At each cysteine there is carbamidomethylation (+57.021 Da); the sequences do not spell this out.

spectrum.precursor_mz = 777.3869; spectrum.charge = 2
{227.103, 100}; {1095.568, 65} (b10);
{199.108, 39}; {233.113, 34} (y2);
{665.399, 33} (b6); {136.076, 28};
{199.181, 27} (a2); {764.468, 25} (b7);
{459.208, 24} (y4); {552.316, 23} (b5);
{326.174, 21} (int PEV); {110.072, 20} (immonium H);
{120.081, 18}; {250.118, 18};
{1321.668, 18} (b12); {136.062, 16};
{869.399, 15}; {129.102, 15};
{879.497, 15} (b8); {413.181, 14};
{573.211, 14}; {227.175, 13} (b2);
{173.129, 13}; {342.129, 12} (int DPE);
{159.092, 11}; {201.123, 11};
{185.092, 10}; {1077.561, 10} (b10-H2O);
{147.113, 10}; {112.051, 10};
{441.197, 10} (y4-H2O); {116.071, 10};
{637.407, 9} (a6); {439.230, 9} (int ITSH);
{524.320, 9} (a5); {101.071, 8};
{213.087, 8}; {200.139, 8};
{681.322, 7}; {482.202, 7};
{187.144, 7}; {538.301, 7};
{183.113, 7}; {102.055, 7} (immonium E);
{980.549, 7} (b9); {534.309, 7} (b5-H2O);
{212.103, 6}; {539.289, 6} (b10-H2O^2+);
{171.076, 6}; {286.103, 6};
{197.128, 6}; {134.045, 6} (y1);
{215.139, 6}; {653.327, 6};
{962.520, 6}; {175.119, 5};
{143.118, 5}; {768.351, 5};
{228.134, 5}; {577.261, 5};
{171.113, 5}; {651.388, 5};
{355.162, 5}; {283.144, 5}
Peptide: LITSHLVDTDPEVD
Confidence: secure, 99%
PTMs: none; Chemical formula: C67H108N16O26; Intensity explained: 45%; Bond coverage: 9 of 13; From protein: Serine hydroxymethyltransferase, cytosolic (SHM2, P37291); Position in protein: 12-25; Protein's organism: Saccharomyces cerevisiae; Precursor neutral mass: 1552.759 Da

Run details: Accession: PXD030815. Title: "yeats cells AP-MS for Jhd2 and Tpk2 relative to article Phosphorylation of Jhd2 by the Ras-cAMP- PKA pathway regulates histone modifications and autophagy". Sampled organism(s): Saccharomyces cerevisiae. Experimental condition: material: affinity-purified protein complexes from cell lysate; medium: YPD rich medium; time: grown to OD600 1.0; extract: anti-FLAG or IgG bead affinity purification, on-bead trypsin digest. The proteins were cleaved with trypsin. Data were collected with HCD fragmentation on Q Exactive HF.